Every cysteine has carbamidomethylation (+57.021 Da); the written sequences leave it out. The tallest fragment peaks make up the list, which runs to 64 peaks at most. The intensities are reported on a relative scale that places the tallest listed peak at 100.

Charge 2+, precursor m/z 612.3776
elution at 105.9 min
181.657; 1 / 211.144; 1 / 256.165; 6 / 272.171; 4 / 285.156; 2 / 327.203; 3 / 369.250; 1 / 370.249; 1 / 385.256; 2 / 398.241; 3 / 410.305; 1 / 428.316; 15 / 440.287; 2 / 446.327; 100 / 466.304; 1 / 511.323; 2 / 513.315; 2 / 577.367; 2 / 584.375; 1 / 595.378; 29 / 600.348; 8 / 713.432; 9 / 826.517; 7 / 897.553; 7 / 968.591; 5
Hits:
1) AALAALLSQLPR (99%)
PTMs: none | Error: +0.7 ppm | Share of listed intensity explained: 28% | Bond coverage: 8 of 11 | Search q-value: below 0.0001 | Stretches of unproven order: A1-L3, P11-R12
Annotation:
181.657; 1 "?" / 211.144; 1 "?" / 256.165; 6 "b3" / 272.171; 4 "y2" / 285.156; 2 "?" / 327.203; 3 "b4" / 369.250; 1 "int. LAAL" / 370.249; 1 "a5" / 385.256; 2 "y3" / 398.241; 3 "b5" / 410.305; 1 "?" / 428.316; 15 "?" / 440.287; 2 "?" / 446.327; 100 "?" / 466.304; 1 "?" / 511.323; 2 "b6" / 513.315; 2 "y4" / 577.367; 2 "?" / 584.375; 1 "?" / 595.378; 29 "?" / 600.348; 8 "y5" / 713.432; 9 "y6" / 826.517; 7 "y7" / 897.553; 7 "y8" / 968.591; 5 "y9"

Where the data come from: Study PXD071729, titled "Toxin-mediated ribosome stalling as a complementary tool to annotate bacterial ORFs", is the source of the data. This sample is of Mycobacterium tuberculosis H37Rv origin. Digestion protease: trypsin. Mass spectrometer: Orbitrap Eclipse.